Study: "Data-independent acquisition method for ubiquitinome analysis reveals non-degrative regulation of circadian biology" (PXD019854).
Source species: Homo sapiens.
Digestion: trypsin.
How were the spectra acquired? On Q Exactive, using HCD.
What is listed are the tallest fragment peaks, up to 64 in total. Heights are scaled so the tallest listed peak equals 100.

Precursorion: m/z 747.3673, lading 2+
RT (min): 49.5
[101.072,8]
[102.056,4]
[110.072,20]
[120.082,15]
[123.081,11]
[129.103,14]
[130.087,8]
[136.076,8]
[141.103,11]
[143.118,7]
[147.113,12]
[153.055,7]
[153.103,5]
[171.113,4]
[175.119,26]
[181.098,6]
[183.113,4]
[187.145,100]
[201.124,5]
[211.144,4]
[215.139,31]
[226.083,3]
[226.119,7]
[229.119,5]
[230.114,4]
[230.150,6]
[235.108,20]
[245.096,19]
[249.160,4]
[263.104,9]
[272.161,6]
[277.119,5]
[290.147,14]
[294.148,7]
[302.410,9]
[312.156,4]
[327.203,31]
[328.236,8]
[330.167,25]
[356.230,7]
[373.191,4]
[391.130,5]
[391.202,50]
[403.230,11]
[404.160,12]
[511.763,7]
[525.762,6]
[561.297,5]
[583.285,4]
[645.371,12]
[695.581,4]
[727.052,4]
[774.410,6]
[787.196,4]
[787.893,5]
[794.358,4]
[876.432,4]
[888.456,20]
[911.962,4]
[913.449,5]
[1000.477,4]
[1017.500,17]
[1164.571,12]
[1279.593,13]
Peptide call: TLDFENEK(+114.04)LDR
ID confidence: almost certain
Mods: a diglycine remnant of ubiquitin on K8 | Elemental formula: C63H100N18O24 | Theoretical neutral mass: 1492.7158 Da | Precursor error: +2.9 ppm | Explained intensity: 51% | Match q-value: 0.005 | Source protein: Centrosomal protein of 55 kDa (CEP55, Q53EZ4) | Location: 360-370 | Neutral mass: 1492.720 Da | Peptide ends: one end was not made by the enzyme | Residues the ladder does not order: T1-L2
Fragment assignments:
m/z 175.119: y1
m/z 290.147: y2
m/z 403.230: y3
m/z 645.371: y4
m/z 774.410: y5
m/z 888.456: y6
m/z 1017.500: y7
m/z 1164.571: y8
m/z 1279.593: y9
m/z 215.139: b2
m/z 330.167: b3
m/z 1000.477: y7-NH3
m/z 312.156: b3-H2O
m/z 187.145: a2
m/z 201.124: LD-CO internal
m/z 229.119: LD internal
m/z 235.108: DF-CO internal
m/z 263.104: DF internal
m/z 277.119: FE internal
m/z 328.236: K(+114.04)L-CO internal
m/z 356.230: K(+114.04)L internal
m/z 102.056: immonium E
m/z 120.082: immonium F